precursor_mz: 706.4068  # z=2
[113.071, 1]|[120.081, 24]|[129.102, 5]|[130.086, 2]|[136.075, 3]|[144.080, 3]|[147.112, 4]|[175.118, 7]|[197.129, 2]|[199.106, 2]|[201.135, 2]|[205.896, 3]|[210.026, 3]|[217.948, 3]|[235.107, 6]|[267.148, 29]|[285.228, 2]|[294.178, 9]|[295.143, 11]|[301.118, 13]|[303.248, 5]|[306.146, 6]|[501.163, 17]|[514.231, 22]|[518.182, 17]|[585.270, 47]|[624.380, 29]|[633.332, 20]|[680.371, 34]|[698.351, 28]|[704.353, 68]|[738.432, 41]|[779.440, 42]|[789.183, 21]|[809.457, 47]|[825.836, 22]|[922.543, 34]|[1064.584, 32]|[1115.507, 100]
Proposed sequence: AYAALLANPLPAAR (confident)
Error: +0.5 ppm; Backbone bonds with an ion: 7 of 13; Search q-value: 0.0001; Species: Chlamydomonas reinhardtii; Observed mass: 1410.799 Da
Peak assignments: 136.08 (imm. Y), 175.12 (y(1)), 235.11 (b(2)), 306.15 (b(3)), 624.38 (y(6)), 738.43 (y(7)), 809.46 (y(8)), 922.54 (y(9))

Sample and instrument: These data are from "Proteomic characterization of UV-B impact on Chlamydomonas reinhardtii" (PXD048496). Sample source (organism): Chlamydomonas reinhardtii. Sample conditions: material: cells, membrane-enriched pellet; treatment: control (UV-B blocked); time: 16 h; medium: High Salt Medium. Digestion of the proteins employed trypsin. These spectra were measured on Q Exactive HF.